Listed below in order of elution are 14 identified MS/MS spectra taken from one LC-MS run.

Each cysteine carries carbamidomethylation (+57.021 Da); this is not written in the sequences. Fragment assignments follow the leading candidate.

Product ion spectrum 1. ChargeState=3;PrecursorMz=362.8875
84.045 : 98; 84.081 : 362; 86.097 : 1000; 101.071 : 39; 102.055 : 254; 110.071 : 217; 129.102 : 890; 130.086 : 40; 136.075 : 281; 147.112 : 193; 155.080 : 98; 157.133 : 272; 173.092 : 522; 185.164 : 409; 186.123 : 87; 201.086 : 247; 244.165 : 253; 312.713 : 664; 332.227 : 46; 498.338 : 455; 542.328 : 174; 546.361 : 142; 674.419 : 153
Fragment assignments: 147.112 y1, 332.227 y3, 546.361 y5, 674.419 y6, 201.086 b2, 129.102 y1-H2O, 130.086 y1-NH3, 173.092 a2, 84.045 imm. E-H2O, 84.081 imm. K-NH3, 86.097 imm. L/I, 101.071 imm. Q, 102.055 imm. E
Likeliest peptide: AELVQTIGKK [99%]

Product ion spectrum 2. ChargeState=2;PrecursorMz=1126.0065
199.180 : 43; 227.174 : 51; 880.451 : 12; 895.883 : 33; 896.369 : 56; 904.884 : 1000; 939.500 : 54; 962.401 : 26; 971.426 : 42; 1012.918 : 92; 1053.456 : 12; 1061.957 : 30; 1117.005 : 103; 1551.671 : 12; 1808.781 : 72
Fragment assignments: 880.451 y7, 1551.671 y13, 1808.781 y15, 904.884 y15++, 962.401 y16++, 1012.918 y17++, 227.174 b2, 971.426 b17++, 895.883 y15-H2O++, 896.369 y15-NH3++, 199.180 a2, 1117.005 precursor-H2O++
Likeliest peptide: IITDPCTSCHGEGRVEEYK [90%]

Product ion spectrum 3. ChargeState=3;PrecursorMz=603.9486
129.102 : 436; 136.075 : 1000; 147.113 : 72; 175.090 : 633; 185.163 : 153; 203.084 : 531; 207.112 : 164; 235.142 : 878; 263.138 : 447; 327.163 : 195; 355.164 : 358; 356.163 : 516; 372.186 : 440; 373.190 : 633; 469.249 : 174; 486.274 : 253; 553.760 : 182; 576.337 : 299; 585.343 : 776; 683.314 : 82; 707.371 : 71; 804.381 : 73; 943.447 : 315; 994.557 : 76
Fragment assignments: 147.113 y1, 576.337 y6, 707.371 y7, 683.314 y13++, 804.381 y15++, 203.084 b2, 129.102 y1-H2O, 175.090 a2
Likeliest peptide: MALEGKDDNEMGTTAVK [90%]

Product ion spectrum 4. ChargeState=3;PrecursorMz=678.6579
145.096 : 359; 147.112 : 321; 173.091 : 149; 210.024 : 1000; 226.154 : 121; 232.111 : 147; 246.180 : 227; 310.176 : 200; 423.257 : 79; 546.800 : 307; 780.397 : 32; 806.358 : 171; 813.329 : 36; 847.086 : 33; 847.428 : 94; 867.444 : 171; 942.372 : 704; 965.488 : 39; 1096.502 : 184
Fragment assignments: 147.112 y1, 310.176 y2, 423.257 y3, 867.444 y7, 546.800 y9++, 813.329 b6, 942.372 b7, 806.358 b13++, 226.154 internal PK
Likeliest peptide: FGYRCEEPKDLTDLYK [90%]

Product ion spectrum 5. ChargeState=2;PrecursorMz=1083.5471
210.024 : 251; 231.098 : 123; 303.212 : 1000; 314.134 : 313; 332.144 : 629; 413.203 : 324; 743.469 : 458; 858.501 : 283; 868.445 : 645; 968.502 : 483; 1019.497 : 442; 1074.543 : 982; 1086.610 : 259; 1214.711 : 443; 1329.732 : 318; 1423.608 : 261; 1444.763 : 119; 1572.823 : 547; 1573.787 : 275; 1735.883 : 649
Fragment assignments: 303.212 y2, 743.469 y6, 858.501 y7, 1086.610 y9, 1214.711 y10, 1329.732 y11, 1444.763 y12, 1572.823 y14, 1735.883 y15, 868.445 y15++, 968.502 y17++, 231.098 b2, 332.144 b3, 1423.608 b13, 314.134 b3-H2O, 413.203 b4-H2O, 1074.543 precursor-H2O++
Likeliest peptide: TETVYGADDKLDDVILDRK [99%]

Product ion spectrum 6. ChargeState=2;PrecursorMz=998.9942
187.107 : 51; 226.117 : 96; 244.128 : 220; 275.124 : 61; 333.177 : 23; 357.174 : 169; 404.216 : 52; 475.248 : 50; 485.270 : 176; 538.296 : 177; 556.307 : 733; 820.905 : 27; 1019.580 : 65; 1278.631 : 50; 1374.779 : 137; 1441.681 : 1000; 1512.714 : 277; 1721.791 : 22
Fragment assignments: 333.177 y3, 404.216 y4, 475.248 y5, 1441.681 y13, 1512.714 y14, 820.905 y15++, 357.174 b4, 485.270 b5, 556.307 b6, 244.128 y2-H2O, 538.296 b6-H2O
Likeliest peptide: AGIDKAPTTLDEFYAAADK [90%]

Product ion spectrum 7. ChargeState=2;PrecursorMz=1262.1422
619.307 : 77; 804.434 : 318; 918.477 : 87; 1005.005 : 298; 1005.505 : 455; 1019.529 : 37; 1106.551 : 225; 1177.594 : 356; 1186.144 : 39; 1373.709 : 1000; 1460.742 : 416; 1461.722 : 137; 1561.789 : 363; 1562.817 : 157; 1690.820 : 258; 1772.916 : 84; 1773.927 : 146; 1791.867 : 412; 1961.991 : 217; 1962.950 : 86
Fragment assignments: 804.434 y7, 918.477 y8, 1019.529 y9, 1106.551 y10, 1177.594 y11, 1373.709 y13, 1460.742 y14, 1561.789 y15, 1690.820 y16, 1791.867 y17, 1961.991 y19, 619.307 b6, 1962.950 b19-NH3
Likeliest peptide: IVEGYGLTETSPVASTNPYGQLAR [99%]

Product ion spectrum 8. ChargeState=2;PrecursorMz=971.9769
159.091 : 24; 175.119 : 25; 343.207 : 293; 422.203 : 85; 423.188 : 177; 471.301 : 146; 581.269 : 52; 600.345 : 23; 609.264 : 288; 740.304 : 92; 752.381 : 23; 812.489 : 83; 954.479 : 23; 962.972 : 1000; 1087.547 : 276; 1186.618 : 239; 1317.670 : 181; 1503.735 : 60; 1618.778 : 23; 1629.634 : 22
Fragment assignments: 175.119 y1, 343.207 y3, 471.301 y4, 600.345 y5, 812.489 y7, 1087.547 y9, 1186.618 y10, 1317.670 y11, 1503.735 y12, 752.381 y12++, 1618.778 y13, 422.203 b4-H2O, 423.188 b4-NH3, 609.264 b5-NH3, 740.304 b6-NH3, 962.972 precursor-H2O++, 159.091 imm. W
Likeliest peptide: QPVDWMVCDIVEKPAR [99%]

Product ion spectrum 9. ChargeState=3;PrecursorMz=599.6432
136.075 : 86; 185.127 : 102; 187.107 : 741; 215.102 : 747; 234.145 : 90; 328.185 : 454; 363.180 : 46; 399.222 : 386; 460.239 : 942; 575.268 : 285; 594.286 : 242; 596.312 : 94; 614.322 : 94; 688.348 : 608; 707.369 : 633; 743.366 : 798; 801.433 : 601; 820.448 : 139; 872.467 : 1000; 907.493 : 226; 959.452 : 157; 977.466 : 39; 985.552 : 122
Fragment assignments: 594.286 y5, 707.369 y6, 820.448 y7, 907.493 y8, 614.322 b6, 743.366 b7, 977.466 b9, 596.312 b6-H2O, 363.180 b7-H2O++, 959.452 b9-H2O
Likeliest peptide: RAVEGTEFSILNDAFK [90%]

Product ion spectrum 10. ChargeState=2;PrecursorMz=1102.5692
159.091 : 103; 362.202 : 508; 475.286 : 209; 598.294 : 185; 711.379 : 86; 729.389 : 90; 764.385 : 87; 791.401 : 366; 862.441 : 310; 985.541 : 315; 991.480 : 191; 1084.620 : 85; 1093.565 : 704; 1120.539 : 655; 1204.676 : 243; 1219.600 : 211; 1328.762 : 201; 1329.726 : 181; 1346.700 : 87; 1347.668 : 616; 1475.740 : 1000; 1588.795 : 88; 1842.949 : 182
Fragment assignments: 362.202 y3, 475.286 y4, 791.401 y8, 862.441 y9, 991.480 y10, 1120.539 y11, 1219.600 y12, 1347.668 y13, 1475.740 y14, 729.389 b6, 985.541 b8, 1084.620 b9, 764.385 b14++, 1842.949 b17, 598.294 b5-H2O, 711.379 b6-H2O, 1093.565 precursor-H2O++, 159.091 imm. W
Likeliest peptide: LTWNTIKQVEEAGGMAIQSK [99%]

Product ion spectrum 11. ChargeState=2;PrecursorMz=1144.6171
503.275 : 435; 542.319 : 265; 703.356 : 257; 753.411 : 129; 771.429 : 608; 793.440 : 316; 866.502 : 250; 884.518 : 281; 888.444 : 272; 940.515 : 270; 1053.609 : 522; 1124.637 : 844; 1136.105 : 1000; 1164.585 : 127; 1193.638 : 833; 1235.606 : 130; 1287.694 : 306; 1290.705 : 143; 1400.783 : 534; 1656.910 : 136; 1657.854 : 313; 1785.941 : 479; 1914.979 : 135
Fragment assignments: 503.275 y4, 703.356 y6, 888.444 y8, 1164.585 y10, 1235.606 y11, 940.515 b10, 1053.609 b11, 1124.637 b12, 1287.694 b13, 1400.783 b14, 793.440 b16++, 1656.910 b17, 1785.941 b18, 1914.979 b19, 1136.105 precursor-NH3++
Likeliest peptide: RIEAVTGAAALAYLNAAEEQVK [90%]

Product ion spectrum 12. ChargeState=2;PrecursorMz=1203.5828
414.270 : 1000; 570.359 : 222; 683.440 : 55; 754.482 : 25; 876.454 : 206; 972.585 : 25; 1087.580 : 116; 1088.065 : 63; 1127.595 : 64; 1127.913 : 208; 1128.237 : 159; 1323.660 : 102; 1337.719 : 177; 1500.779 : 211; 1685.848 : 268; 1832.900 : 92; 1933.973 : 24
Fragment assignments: 414.270 y4, 570.359 y6, 683.440 y7, 754.482 y8, 972.585 y10, 1337.719 y13, 1500.779 y14, 1685.848 y16, 1832.900 y17, 1933.973 y18
Likeliest peptide: AGENTTFGQYSYDFAALGVPGLK [90%]

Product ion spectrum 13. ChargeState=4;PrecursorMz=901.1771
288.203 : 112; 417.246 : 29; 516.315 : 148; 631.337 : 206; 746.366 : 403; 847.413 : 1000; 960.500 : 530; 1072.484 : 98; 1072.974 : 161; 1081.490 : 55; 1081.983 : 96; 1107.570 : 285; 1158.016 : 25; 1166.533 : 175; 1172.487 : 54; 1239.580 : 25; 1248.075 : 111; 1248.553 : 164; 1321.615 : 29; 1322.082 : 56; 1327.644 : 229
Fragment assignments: 288.203 y2, 417.246 y3, 516.315 y4, 631.337 y5, 746.366 y6, 847.413 y7, 960.500 y8, 1107.570 y9, 1327.644 y11, 1172.487 b9, 1081.490 b19++, 1166.533 b21++, 1248.075 b22++, 1321.615 b23++, 1072.484 b19-H2O++, 1072.974 b19-NH3++, 1158.016 b21-NH3++, 1081.983 b19++ M+1
Likeliest peptide: EFFDSQRDFKNDGNLFGGSIGYFLTDDVELR [90%]

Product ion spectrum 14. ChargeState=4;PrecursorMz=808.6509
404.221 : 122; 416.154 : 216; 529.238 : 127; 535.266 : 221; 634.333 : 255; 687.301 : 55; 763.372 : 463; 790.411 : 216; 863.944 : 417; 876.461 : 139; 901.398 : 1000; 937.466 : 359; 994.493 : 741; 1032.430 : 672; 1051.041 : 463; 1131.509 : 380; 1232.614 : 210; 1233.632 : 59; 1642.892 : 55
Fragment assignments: 1232.614 y10, 790.411 y13++, 863.944 y14++, 937.466 y15++, 994.493 y16++, 1051.041 y17++, 416.154 b3, 529.238 b4, 687.301 b6, 901.398 b8, 1032.430 b9, 1131.509 b10
Likeliest peptide: DHYIGTVDMVINFFTFVAEETREWLAK [90%]
Likely interfering peptide: TAPQMLIELFRIEVPEIAEGLIEVMAASR, 4+, precursor 807.44. Ions: 404.221 y4, 535.266 y5, 634.333 y6, 763.372 y7, 876.461 y8

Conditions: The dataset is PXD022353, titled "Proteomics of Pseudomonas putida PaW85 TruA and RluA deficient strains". The biological material was derived from Pseudomonas putida KT2440. The sample: strain: PaW85 (KT2440 isogenic); material: whole cells; genotype: rluA deletion; medium: M9 glucose + casamino acids; time: mid-log phase. For digestion, trypsin was used. Note that the instrument was LTQ Orbitrap XL.